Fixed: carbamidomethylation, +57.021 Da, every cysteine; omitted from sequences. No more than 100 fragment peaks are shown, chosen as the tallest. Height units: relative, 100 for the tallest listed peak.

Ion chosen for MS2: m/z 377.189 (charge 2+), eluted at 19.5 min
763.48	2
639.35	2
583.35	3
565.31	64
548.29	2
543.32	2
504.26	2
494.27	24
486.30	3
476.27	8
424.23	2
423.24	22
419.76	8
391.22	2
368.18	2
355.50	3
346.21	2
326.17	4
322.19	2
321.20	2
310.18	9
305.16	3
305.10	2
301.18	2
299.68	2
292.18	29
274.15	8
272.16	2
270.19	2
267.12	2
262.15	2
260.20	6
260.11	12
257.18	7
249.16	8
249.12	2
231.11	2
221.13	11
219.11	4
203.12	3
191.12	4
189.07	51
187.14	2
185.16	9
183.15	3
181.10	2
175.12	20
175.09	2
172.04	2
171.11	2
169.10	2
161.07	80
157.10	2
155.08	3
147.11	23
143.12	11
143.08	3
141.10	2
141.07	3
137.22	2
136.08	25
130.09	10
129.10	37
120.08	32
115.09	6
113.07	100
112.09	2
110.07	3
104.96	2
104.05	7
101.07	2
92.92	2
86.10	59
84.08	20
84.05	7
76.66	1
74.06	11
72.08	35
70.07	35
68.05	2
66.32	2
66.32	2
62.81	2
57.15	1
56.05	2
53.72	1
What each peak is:
175.12  y1 +R
322.19  y2 +F
423.24  y3 +T
494.27  y4 +A
565.31  y5 +A
189.07  b2 +GM
260.11  b3 +A
305.16  y2-NH3
476.27  y4-H2O
274.15  y5-H2O++
161.07  a2
368.18  precursor-H2O++
74.06  Imm-T
104.05  Imm-M
112.09  Imm-R-NH3
120.08  Imm-F
Ranked matches:
  GMAATFR (98%)
Mods: none | Formula: C32H52N10O9S | Monoisotopic mass: 752.3639 Da | Matched intensity: 38% | Cleavages seen: 5 of 6 | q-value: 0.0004 | From protein: Uncharacterized protein (PSYICH_LOCUS5004, A0A9P0CNE0) | Protein positions: 794-800 | Protein's organism: Psylliodes chrysocephalus

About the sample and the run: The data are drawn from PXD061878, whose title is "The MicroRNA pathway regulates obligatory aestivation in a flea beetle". Organism of origin: Psylliodes chrysocephalus. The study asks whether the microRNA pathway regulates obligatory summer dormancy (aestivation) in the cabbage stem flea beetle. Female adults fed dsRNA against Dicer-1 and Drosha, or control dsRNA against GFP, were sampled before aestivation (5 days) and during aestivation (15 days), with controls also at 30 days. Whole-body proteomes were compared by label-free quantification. Proteins were subjected to digestion with trypsin. Instrument: Q Exactive; fragmentation: HCD.